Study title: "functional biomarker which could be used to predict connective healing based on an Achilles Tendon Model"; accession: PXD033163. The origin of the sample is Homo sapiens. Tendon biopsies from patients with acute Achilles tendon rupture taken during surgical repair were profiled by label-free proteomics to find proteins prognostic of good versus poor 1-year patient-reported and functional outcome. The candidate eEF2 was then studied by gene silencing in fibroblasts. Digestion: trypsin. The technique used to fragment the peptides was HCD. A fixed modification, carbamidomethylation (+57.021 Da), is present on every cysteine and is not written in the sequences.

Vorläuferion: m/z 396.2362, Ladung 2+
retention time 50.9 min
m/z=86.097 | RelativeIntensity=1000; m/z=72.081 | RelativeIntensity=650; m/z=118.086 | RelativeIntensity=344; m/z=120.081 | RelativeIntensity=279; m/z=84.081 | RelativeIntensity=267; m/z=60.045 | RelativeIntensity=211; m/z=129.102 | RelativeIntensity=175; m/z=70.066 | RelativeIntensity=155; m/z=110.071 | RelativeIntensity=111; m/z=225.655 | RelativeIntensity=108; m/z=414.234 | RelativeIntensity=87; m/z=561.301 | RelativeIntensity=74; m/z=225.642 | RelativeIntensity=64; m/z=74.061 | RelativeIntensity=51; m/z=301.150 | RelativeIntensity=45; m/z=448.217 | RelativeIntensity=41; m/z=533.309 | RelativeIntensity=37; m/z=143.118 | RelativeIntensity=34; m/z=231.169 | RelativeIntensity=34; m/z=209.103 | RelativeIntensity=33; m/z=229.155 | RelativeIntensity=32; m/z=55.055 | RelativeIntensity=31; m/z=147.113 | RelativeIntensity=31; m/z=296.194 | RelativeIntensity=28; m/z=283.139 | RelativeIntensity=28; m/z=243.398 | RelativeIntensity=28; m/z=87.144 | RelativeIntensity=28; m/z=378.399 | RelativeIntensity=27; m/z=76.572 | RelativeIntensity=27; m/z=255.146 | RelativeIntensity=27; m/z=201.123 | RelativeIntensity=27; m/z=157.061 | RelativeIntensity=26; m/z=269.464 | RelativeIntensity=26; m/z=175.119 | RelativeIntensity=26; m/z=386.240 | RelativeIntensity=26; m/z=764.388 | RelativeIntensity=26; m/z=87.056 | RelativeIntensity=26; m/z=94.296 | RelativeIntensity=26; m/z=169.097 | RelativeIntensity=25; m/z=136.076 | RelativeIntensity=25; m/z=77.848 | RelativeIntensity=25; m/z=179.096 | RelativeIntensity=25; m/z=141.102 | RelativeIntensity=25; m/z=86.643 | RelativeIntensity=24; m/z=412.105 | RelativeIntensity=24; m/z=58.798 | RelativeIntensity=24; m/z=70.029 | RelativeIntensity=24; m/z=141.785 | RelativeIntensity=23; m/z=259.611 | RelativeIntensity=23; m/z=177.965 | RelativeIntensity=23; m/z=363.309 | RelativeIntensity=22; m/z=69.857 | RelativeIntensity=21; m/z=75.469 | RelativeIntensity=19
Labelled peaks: y1 = 118.086, y2 = 231.169, b3 = 301.150, b4 = 414.234, b5 = 561.301, b2-NH3 = 169.097, b3-H2O = 283.139, a4 = 386.240, a5 = 533.309, imm(V) = 72.081, imm(K-NH3) = 84.081, imm(L/I) = 86.097, imm(F) = 120.081
Top candidate: KGDIFLV, probability 90%
Modifications: none
Elemental formula: C38H62N8O10
Monoisotopic mass: 790.4589 Da
Error: -1.3 ppm
Bond coverage: 4 of 6
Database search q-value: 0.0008
Peptide ends: one end was not made by the enzyme
Stretches of unproven order: K1-D3